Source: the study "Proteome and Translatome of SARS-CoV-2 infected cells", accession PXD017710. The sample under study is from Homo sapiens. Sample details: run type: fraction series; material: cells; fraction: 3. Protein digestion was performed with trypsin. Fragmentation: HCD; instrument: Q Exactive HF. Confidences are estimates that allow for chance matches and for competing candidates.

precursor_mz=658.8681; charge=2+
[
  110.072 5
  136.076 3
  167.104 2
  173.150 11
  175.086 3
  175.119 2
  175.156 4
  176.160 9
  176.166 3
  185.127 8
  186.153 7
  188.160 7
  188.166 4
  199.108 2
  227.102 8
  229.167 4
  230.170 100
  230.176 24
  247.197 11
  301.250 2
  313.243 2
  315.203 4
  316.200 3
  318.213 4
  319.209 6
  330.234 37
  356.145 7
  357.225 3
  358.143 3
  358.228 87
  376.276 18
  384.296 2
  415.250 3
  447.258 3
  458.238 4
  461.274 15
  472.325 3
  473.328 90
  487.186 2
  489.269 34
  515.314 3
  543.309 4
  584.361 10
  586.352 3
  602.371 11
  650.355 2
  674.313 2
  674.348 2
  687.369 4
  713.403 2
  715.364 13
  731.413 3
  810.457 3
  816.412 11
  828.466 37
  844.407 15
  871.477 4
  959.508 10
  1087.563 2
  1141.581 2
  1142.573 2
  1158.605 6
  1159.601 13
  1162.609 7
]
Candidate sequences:
* (tmt)-QMPEEPK(tmt): very high
Modified residues: a TMT 6/10/11-plex tag on the N-terminus and a TMT 6/10/11-plex tag on K7; Mass error: +0.4 ppm; Matched intensity: 73%; Cleavages seen: 6 of 6; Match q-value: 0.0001; Protein match: SEC23-interacting protein (SEC23IP, Q9Y6Y8); Position in protein: 624-630; Taxon: Homo sapiens; Neutral mass: 1315.722 Da
Assigned peaks:
mz,ion
230.17,tag ion
473.33,y2
358.23,b1
330.23,a1
828.47,y5
489.27,b2
376.28,y1
844.41,b5
461.27,a2
715.36,b4
816.41,a5
602.37,y3
584.36,y3-H2O
959.51,y6
227.10,internal PE
356.15,internal PEE
687.37,a4
731.41,y4
810.46,y5-H2O
358.14,internal MPE
650.36,precursor-NH3^2
487.19,internal MPEE
199.11,internal PE-CO
713.40,y4-H2O